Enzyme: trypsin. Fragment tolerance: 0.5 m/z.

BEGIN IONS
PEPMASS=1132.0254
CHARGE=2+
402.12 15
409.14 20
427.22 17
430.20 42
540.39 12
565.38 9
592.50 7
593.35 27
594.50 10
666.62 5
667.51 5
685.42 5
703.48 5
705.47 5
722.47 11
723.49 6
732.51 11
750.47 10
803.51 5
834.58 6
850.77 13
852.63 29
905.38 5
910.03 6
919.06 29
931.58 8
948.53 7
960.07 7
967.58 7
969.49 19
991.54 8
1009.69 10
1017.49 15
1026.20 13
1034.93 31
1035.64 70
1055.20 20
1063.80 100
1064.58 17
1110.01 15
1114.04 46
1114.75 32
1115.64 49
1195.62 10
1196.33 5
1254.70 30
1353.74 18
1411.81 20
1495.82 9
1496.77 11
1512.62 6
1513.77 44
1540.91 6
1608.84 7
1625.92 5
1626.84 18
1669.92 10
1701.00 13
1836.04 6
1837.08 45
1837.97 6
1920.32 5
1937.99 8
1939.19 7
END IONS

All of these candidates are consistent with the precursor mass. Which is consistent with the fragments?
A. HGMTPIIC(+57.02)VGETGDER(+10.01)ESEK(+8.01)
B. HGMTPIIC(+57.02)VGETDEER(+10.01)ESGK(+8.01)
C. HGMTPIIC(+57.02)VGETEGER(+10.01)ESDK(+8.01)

Candidate B, HGMTPIIC(+57.02)VGETDEER(+10.01)ESGK(+8.01). b and y ions that find a matching peak: 18 for A, 25 for B and 17 for C.

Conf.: high
Peak assignments: 723.49 [y6] | 852.63 [y7 +E] | 967.58 [y8 +D] | 1254.70 [y11 +GET] | 1353.74 [y12 +V] | 1513.77 [y13 +C(+57.02)] | 1626.84 [y14 +I] | 1837.08 [y16 +PI] | 919.06 [y16++] | 1937.99 [y17 +T] | 969.49 [y17++] | 1034.93 [y18++ +M] | 1063.80 [y19++ +G] | 427.22 [b4] | 750.47 [b7 +PII] | 1009.69 [b9 +C(+57.02)V] | 1195.62 [b11 +GE] | 1411.81 [b13 +TD] | 1540.91 [b14 +E] | 1669.92 [b15 +E] | 1836.04 [b16 +R(+10.01)] | 705.47 [y6-H2O] | 834.58 [y7-H2O] | 1495.82 [y13-H2O] | 1496.77 [y13-NH3] | 1608.84 [y14-H2O] | 1026.20 [y18-H2O++] | 409.14 [b4-H2O] | 732.51 [b7-H2O] | 991.54 [b9-H2O] | 722.47 [a7] | 1837.97 [y16 M+1] | 1939.19 [y17 M+1]